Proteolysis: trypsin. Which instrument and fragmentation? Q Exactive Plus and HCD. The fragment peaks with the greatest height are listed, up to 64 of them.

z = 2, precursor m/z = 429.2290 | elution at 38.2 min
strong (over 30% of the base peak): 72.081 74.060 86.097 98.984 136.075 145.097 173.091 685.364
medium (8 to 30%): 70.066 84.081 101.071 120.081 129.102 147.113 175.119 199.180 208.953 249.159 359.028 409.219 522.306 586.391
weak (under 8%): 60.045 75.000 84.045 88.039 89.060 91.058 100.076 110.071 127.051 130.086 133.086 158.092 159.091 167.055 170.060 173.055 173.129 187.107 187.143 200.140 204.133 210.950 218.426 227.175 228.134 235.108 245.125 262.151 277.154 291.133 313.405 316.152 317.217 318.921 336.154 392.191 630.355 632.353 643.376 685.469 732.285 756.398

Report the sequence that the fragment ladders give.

The neutral mass of the precursor (m/z 429.2290, 2+) is 856.443 Da.

y-ion series, C-terminus onward, starting at 19.018 (water plus a proton):
y1 175.119: +156.101 = R
y2 262.151: +87.032 = S
y3 409.219: +147.068 = F
y4 522.306: +113.087 = L/I
y5 685.364: +163.058 = Y
y6 756.398: +71.034 = A
From the last y ion to the whole peptide (MH+): 101.05 = T

b series from the N-terminal end, starting value H+ (1.007):
b2 173.091: +172.084 = a gap that could be A + T
b3 336.154: +163.063 = Y

For the matched peptide, TAYLFSR, the calculated mass is 856.444 Da. The ladders do not distinguish L from I.

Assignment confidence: 0.99
Assignments: imm. S at 60.045, a1 at 74.060, imm. L/I at 86.097, imm. F at 120.081, imm. Y at 136.075, a2 at 145.097, y1-NH3 at 158.092, b2 at 173.091, y1 at 175.119, internal AY at 235.108, y2-NH3 at 245.125, internal YL-CO at 249.159, y2 at 262.151, internal YL at 277.154, b3 at 336.154, y3-NH3 at 392.191, y3 at 409.219, y4 at 522.306, y5 at 685.364, y6 at 756.398